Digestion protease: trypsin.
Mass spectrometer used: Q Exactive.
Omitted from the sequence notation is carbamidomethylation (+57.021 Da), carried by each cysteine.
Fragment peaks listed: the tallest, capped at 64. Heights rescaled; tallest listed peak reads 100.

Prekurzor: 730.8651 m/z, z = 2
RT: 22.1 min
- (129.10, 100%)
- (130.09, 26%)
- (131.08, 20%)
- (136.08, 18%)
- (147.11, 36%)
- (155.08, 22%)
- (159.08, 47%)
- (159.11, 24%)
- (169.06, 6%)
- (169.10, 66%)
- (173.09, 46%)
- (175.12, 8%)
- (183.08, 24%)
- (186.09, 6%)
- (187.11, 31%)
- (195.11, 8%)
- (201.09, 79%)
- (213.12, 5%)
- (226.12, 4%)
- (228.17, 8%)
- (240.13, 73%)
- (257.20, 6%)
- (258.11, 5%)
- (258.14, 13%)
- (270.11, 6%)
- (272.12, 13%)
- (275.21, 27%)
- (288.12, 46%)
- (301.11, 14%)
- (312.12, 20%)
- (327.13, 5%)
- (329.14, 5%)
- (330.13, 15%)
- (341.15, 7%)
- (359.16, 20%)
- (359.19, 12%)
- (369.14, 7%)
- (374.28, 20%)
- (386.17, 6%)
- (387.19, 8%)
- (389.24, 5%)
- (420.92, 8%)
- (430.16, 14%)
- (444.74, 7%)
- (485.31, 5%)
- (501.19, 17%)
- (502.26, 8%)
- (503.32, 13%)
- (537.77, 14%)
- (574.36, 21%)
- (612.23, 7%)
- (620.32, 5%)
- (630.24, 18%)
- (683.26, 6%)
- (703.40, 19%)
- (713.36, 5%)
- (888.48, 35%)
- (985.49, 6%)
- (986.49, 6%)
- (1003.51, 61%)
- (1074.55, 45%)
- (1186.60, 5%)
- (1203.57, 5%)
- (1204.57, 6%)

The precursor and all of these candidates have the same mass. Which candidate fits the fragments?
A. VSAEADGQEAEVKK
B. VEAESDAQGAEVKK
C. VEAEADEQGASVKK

Option A, VSAEADGQEAEVKK. Counting the matched b and y ions gives 16 for A, 5 for B and 3 for C.

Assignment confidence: very strong
Marked peaks: y1-H2O (129.10) | y1-NH3 (130.09) | int(SA-CO) (131.08) | y1 (147.11) | int(SA) (159.08) | a2 (159.11) | b2-H2O (169.10) | int(AE-CO) (173.09) | int(AE-H2O) (183.08) | int(GQ) (186.09) | b2 (187.11) | int(AE) (201.09) | int(VK) (228.17) | b3-H2O (240.13) | y2-H2O (257.20) | int(QE) (258.11) | b3 (258.14) | int(SAE-H2O) (270.11) | int(AEA) (272.12) | y2 (275.21) | int(SAE) (288.12) | int(DGQ) (301.11) | int(EAE-H2O) (312.12) | int(QEA) (329.14) | int(EAE) (330.13) | int(SAEA) (359.16) | a4 (359.19) | y3 (374.28) | int(GQEA) (386.17) | b4 (387.19) | int(DGQE) (430.16) | y8++ (444.74) | y4-H2O (485.31) | y9++ (502.26) | y4 (503.32) | y10++ (537.77) | y5 (574.36) | y6 (703.40) | y8 (888.48) | y9-H2O (985.49) | y9-NH3 (986.49) | y9 (1003.51) | y10 (1074.55) | y11 (1203.57)